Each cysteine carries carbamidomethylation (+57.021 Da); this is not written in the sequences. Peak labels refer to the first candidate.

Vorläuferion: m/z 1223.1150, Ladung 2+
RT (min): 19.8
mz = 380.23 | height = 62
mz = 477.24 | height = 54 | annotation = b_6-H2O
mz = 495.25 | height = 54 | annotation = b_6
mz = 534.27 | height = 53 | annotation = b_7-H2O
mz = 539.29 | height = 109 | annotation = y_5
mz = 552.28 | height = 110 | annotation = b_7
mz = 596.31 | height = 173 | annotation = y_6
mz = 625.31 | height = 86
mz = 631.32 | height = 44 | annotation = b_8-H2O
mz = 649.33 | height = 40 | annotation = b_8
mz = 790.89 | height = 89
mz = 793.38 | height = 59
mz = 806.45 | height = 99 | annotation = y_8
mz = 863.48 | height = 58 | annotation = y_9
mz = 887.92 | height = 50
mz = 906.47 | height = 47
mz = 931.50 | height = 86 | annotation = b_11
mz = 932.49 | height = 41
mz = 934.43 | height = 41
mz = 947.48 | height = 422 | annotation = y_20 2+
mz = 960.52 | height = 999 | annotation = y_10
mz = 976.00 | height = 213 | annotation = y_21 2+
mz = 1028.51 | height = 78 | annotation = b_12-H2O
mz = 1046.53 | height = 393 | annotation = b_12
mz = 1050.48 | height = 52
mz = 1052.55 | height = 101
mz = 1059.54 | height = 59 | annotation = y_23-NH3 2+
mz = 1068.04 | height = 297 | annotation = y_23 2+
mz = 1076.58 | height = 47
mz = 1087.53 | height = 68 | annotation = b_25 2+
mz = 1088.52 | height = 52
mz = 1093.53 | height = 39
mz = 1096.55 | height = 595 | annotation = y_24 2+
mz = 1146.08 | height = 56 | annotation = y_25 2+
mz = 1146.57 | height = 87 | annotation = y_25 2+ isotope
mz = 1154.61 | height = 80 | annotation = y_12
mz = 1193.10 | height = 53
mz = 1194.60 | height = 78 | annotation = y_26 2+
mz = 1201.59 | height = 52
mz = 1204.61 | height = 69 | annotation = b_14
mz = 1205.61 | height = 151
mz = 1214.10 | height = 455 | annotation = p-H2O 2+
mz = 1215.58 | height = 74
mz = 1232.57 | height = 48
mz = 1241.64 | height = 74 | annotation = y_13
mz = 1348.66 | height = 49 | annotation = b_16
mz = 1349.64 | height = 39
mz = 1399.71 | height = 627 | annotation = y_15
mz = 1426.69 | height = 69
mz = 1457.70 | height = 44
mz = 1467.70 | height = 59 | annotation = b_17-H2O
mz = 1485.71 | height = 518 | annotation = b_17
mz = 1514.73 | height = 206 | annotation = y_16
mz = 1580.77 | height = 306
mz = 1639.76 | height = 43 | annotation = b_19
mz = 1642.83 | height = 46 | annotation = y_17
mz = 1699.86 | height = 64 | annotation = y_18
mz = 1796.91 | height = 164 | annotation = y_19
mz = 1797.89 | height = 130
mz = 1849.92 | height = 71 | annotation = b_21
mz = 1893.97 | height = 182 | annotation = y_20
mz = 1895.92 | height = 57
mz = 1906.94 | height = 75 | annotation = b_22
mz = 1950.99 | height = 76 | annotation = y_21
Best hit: GPVGPSGPPGKDGTSGHPGPIGPP[+15.9949]GPR (65%)
Neutral mass: 2444.215 Da

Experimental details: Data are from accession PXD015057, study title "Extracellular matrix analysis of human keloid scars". The specimen is from Homo sapiens. Recorded for this sample: material: dermis (de-epithelialized skin); extract: 4 M guanidine hydrochloride (integral ECM fraction). Enzyme: trypsin. The measurements were made on Q Exactive.